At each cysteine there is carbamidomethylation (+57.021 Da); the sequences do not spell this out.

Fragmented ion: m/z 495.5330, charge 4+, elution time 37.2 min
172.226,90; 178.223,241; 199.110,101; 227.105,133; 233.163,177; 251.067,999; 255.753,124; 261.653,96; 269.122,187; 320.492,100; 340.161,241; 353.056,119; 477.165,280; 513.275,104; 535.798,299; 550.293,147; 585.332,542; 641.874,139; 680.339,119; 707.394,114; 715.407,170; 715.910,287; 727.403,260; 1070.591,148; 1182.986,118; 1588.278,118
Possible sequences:
1) APGNPLFIVSQKTLTGHAK 90%
Matched intensity: 48%; Bond coverage: 7 of 18; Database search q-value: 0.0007; Neutral mass: 1978.103 Da
Peak identities: {"585.332": "y11++", "535.798": "y10++", "715.910": "y13++ isotope", "727.403": "y7", "340.161": "b4", "269.122": "int PGN", "715.407": "y13++", "1070.591": "y10", "550.293": "b6", "641.874": "y12++", "680.339": "b7-NH3", "513.275": "y5"}

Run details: Taxonomy: Mycolicibacterium smegmatis. Protease used: trypsin. MS/MS on Orbitrap Fusion Lumos, fragmentation by HCD.